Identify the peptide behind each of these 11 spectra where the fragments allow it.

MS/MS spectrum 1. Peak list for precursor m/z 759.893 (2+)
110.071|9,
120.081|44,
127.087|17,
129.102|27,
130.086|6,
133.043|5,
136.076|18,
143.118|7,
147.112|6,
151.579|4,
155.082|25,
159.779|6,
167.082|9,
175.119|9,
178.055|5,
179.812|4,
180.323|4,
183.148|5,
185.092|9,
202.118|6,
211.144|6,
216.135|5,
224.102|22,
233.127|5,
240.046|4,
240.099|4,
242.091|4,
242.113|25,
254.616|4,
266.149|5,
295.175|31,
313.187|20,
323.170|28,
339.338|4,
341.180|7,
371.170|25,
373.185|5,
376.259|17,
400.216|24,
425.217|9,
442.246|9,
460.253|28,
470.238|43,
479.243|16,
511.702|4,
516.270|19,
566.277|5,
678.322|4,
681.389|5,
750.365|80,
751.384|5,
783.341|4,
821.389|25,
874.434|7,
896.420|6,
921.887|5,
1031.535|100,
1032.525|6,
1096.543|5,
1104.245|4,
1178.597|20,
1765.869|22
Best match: GPSVFPLAPSSKSTSG
How sure: confident
Neutral mass: 1517.771 Da
Residues the ladder does not order: G1-P2, P6-L7, P9-S10, K12-G16
Explained peaks:
1031.535 y11+
750.365 y8+
120.081 imm. F
470.238 b5-H2O+
323.170 b4-H2O+
821.389 y9+
155.082 b2+
242.113 b3+
400.216 int PSSK
224.102 b3-H2O+
313.187 a4+
1178.597 y12+
516.270 y11++
127.087 a2+
479.243 y5+
185.092 int PS
167.082 int PS-H2O
341.180 b4+
211.144 int PL
566.277 y6+
216.135 int SK
183.148 int PL-CO
751.384 precursor-NH3++

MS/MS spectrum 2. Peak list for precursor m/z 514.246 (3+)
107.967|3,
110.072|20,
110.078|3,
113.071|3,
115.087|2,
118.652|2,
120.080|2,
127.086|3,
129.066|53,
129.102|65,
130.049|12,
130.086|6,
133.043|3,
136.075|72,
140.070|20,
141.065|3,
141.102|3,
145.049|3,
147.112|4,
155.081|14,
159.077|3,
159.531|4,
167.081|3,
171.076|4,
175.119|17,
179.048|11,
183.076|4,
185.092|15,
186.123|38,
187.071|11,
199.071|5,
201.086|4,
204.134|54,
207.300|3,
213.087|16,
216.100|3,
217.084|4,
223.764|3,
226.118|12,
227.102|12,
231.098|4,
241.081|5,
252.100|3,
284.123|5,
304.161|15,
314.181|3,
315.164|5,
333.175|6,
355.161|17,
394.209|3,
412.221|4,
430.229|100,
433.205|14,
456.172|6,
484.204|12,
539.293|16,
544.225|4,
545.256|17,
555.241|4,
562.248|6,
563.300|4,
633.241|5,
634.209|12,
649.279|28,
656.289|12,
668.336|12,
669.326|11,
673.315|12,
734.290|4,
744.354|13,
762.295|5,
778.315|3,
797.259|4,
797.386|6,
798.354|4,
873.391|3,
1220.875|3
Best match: GAGKPGAEEAQDPEGK
How sure: confident
Neutral mass: 1539.716 Da
Residues the ladder does not order: G1-A2, G3-K4, P5-A7
Explained peaks:
430.229 y4+
129.102 y1-H2O+
204.134 y2+
129.066 b2+
186.123 y2-H2O+
355.161 int PGAE
545.256 y5+
539.293 b7+
744.354 y7+
484.204 int PGAEE
673.315 y6+
668.336 b8+
656.289 y6-NH3+
226.118 b6-NH3++
130.086 y1-NH3+
333.175 y3+
315.164 y3-H2O+
284.123 int PEG
412.221 y4-H2O+
147.112 y1+
555.241 int PGAEEA
314.181 b4+
873.391 y8+
394.209 b5-NH3+

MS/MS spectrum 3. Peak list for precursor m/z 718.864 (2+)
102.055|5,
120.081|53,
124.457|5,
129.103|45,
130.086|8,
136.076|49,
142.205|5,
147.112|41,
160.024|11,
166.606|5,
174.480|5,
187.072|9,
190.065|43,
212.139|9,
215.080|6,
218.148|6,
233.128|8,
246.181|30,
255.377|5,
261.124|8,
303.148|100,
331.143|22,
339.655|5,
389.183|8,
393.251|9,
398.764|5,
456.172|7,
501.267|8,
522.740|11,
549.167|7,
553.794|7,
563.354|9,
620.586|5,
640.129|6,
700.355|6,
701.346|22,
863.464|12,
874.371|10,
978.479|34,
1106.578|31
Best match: (+57.02)-C(+57.02)LKDGAGDVAFVK
How sure: leaning
Neutral mass: 1435.713 Da
Explained peaks:
303.148 a2+
120.081 imm. F
129.103 y1-H2O+
190.065 a1+
147.112 y1+
978.479 y10+
1106.578 y11+
246.181 y2+
331.143 b2+
863.464 y9+
522.740 b10++
874.371 b8+
563.354 y5+
393.251 y3+
130.086 y1-NH3+
553.794 y11++

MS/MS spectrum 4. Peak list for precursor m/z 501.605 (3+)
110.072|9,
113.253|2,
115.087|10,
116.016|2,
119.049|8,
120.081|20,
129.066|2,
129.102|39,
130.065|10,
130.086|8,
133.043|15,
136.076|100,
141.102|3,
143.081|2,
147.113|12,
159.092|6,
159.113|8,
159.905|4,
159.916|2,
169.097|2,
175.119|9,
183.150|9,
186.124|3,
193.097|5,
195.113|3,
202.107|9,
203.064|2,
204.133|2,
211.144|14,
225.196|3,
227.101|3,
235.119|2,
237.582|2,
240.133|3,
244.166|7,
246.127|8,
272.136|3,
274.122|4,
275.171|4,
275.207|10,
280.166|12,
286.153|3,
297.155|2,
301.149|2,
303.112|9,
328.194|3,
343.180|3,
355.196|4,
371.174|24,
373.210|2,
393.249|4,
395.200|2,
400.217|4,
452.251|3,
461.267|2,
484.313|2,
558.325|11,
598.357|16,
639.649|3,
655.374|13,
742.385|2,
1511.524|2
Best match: GDKVWVYPPE(+57.02)KK
How sure: leaning
Neutral mass: 1501.793 Da
Explained peaks:
136.076 imm. Y
129.102 y1-H2O+
655.374 y5+
147.113 y1+
558.325 y4+
275.207 y2+
130.086 y1-NH3+
159.092 imm. W
400.217 b4+
328.194 y5++
461.267 y3+
301.149 b3+

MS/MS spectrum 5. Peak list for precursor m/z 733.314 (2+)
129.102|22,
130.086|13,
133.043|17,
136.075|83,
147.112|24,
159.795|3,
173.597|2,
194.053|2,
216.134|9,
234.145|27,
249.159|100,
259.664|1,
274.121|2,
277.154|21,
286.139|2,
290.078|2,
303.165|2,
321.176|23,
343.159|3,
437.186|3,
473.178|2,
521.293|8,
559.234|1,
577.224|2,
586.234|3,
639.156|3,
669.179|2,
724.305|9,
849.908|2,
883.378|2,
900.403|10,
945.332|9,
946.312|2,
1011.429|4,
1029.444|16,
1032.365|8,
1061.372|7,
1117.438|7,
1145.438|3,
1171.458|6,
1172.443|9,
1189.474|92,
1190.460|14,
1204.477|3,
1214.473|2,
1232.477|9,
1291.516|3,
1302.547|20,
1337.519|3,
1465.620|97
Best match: YIC(+57.02)ENQDSISSK + a sodium ion in place of a proton (+21.982 Da) (site open)
How sure: fairly confident
Neutral mass: 1464.613 Da
Explained peaks:
249.159 a2+
1465.620 precursor+
1189.474 y10+
136.075 imm. Y
234.145 y2+
147.112 y1+
321.176 y3+
129.102 y1-H2O+
277.154 b2+
1302.547 y11+
133.043 imm. C(cam)
1029.444 y9+
130.086 y1-NH3+
900.403 y8+
1232.477 b10+
1172.443 y10-NH3+
945.332 b7+
724.305 precursor-H2O++
216.134 y2-H2O+
1032.365 b8+
521.293 y5+
1171.458 y10-H2O+
1011.429 y9-H2O+
1145.438 b9+
437.186 b3+
586.234 y10-H2O++
883.378 y8-NH3+
303.165 y3-H2O+
1214.473 b10-H2O+
290.078 int C(+57.02)E
274.121 int IC(+57.02)

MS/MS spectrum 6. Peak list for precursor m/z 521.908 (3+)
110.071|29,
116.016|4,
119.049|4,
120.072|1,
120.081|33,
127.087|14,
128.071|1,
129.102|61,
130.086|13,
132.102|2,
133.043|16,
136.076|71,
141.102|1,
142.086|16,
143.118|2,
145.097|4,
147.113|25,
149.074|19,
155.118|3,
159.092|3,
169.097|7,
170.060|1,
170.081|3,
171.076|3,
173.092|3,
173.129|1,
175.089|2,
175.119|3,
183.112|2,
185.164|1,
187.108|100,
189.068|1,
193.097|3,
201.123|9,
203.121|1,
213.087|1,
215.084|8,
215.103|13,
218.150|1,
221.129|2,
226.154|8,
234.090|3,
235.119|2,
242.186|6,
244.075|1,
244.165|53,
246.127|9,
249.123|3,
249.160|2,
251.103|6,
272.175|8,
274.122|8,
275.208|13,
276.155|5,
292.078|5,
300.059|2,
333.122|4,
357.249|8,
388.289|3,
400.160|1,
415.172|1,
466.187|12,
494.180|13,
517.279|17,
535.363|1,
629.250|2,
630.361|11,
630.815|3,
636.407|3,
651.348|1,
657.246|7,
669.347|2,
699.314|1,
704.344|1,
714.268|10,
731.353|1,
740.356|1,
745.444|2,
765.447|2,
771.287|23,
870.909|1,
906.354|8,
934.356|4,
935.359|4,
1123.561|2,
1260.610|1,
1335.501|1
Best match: C(+39.99)VNHYGGYLC(+57.02)LPK
How sure: leaning
Neutral mass: 1562.702 Da
Explained peaks:
136.076 imm. Y
129.102 y1-H2O+
244.165 y2+
110.071 imm. H
147.113 y1+
771.287 b7+
517.279 y4+
133.043 imm. C(cam)
494.180 b4+
130.086 y1-NH3+
466.187 a4+
630.361 y5+
714.268 b6+
226.154 y2-H2O+
215.084 a2+
357.249 y3+
906.354 a8+
657.246 b5+
116.016 a1+
935.359 b8+ isotope
934.356 b8+
629.250 a5+
415.172 int NHY

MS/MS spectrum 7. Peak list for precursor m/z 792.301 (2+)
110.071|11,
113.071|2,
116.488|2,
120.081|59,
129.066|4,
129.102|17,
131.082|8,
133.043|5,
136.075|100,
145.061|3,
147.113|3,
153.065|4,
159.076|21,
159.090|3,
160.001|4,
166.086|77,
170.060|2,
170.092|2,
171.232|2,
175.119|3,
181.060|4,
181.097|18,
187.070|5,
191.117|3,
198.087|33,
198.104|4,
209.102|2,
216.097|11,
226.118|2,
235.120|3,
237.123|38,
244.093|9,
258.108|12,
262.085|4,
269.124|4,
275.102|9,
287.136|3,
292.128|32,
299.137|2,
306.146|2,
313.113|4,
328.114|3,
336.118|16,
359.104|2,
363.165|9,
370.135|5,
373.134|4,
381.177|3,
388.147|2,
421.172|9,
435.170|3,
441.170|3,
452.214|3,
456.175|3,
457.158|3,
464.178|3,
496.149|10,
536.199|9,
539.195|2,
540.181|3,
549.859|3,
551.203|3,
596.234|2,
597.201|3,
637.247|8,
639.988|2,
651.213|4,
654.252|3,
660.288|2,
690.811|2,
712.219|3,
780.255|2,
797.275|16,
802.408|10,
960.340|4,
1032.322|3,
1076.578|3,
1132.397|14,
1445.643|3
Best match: YQEDTC(+57.02)YGDAGSAF
How sure: confident
Neutral mass: 1582.587 Da
Residues the ladder does not order: Y1-Q2, G8-D9, G11-S12
Explained peaks:
136.075 imm. Y
166.086 y1+
120.081 imm. F
237.123 y2+
198.087 int AGS-H2O
292.128 b2+
159.076 int SA
797.275 b6+
336.118 int YGD
1132.397 b9+
258.108 int QE
216.097 int AGS
496.149 int C(+57.02)YGD
536.199 b4+
363.165 y4-H2O+
421.172 b3+
244.093 int GDA
275.102 b2-NH3+
637.247 b5+
131.082 int SA-CO
187.070 int DA
133.043 imm. C(cam)
373.134 int QED
960.340 b7+
262.085 int TC(+57.02)
129.066 int AG
145.061 int GS
452.214 y5+
381.177 y4+
287.136 int AGSA
306.146 y3-H2O+
780.255 b6-NH3+

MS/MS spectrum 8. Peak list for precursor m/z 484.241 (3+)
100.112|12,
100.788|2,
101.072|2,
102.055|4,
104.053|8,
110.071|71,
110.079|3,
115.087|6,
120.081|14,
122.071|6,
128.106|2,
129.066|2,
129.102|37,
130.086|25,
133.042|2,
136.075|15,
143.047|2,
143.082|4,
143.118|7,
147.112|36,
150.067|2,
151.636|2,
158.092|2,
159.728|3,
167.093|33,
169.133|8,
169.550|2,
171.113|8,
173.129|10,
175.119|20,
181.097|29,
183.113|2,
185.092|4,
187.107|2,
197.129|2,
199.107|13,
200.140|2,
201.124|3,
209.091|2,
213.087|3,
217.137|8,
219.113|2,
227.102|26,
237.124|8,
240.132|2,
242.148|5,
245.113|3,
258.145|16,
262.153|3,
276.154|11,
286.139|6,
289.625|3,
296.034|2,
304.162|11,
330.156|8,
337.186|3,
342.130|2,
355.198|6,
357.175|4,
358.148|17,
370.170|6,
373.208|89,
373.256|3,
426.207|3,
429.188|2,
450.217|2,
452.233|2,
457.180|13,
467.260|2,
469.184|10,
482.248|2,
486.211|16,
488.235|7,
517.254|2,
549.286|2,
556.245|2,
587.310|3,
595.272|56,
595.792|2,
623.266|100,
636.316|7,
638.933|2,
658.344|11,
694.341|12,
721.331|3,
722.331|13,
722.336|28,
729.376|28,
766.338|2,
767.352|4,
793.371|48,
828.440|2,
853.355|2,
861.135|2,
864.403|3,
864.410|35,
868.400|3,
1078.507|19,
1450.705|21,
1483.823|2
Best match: (+57.02)-HYQHVAAVDPEK
How sure: tentative
Could also be: H(+57.02)YQHVAAVDPEK - doubtful
Localization is not certain.
Neutral mass: 1449.701 Da
Explained peaks (first sequence):
623.266 b4+
373.208 y3+
110.071 imm. H
595.272 a4+
793.371 b6+
129.102 y1-H2O+
147.112 y1+
864.410 b7+
167.093 a1+
729.376 y7+
722.336 b5+
227.102 int PE
130.086 y1-NH3+
1450.705 precursor+
1078.507 b9+
358.148 b2+
258.145 y2-H2O+
486.211 b3+
136.075 imm. Y
199.107 int PE-CO
694.341 a5+
658.344 y6+
276.154 y2+
469.184 b3-NH3+
171.113 int VA
330.156 a2+
143.118 int VA-CO
488.235 y4+
115.087 int AA-CO
286.139 int AVD
355.198 y3-H2O+
242.148 int VAA
357.175 int AAVD
185.092 int DP-CO
143.082 int AA
102.055 imm. E
587.310 y5+
213.087 int DP
429.188 int YQH
482.248 b8++
828.440 y8+
342.130 int DPE
101.072 imm. Q
209.091 int PE-H2O
187.107 y3++

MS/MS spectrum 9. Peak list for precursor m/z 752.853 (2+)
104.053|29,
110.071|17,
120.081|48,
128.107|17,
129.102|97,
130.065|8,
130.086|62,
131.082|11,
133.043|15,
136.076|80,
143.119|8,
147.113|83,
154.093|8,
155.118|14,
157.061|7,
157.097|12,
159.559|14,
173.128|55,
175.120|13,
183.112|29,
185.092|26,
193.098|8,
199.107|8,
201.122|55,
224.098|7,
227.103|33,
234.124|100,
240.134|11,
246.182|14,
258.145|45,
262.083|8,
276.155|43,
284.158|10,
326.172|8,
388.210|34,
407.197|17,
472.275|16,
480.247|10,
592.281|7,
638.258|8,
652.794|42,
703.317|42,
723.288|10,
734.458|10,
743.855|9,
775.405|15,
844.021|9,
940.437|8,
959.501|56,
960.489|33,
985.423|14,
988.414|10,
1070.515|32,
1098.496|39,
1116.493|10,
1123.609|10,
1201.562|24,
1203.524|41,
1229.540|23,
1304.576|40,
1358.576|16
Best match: VTTSQDMLSIMEK, carrying a sodium ion in place of a proton (+21.982 Da) at an undetermined site
How sure: fairly confident
Neutral mass: 1503.691 Da
Explained peaks:
129.102 y1-H2O+
147.113 y1+
130.086 y1-NH3+
173.128 a2+
201.122 b2+
258.145 y2-H2O+
276.155 y2+
652.794 y11++
703.317 y12++
1203.524 y10+
1304.576 y11+
1098.496 b10+
1070.515 a10+
104.053 imm. M
183.112 b2-H2O+
1229.540 b11+
407.197 y3+
1358.576 b12+
985.423 b9+
284.158 b3-H2O+
1116.493 y9+
743.855 precursor-H2O++

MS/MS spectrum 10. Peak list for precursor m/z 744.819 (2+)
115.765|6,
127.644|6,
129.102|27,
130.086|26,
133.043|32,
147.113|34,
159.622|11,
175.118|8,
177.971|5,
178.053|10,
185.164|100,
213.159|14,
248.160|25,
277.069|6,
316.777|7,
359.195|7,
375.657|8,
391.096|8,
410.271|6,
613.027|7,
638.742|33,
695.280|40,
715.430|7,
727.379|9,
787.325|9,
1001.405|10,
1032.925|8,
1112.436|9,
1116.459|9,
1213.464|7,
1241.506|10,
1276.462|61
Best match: VLC(+57.02)DDVIC(+57.02)DETK plus a sodium ion in place of a proton (+21.982 Da), site not determined
How sure: fairly confident
Neutral mass: 1487.623 Da
Explained peaks:
185.164 a2+
1276.462 y10+
695.280 y11++
147.113 y1+
638.742 y10++
133.043 imm. C(cam)
129.102 y1-H2O+
130.086 y1-NH3+
248.160 y2+
213.159 b2+
1001.405 y8+
1112.436 b9+
1116.459 y9+
787.325 y6+
359.195 y3-H2O+

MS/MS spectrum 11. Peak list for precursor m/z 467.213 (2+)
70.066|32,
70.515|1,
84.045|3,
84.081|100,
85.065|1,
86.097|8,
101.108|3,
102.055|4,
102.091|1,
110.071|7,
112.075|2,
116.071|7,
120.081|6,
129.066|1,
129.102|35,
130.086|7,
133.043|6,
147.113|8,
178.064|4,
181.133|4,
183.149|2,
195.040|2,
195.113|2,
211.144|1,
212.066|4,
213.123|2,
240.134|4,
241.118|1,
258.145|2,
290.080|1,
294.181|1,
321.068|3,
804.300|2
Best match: N(-17.03)NAHGYFK
How sure: doubtful
Could also be: NN(-17.03)AHGYFK - doubtful
Localization is not certain.
Neutral mass: 932.411 Da
Explained peaks (first sequence):
84.081 imm. K-NH3
129.102 y1-H2O+
147.113 y1+
130.086 y1-NH3+
110.071 imm. H
120.081 imm. F
212.066 b2+
101.108 imm. K
195.040 b2-NH3+
294.181 y2+

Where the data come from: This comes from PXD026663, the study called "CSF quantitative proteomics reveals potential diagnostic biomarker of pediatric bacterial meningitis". The sample originates from Homo sapiens. The digestion used trypsin. Instrument used: Q Exactive. Fragments with a clear isotope pattern were recalculated as singly charged ions.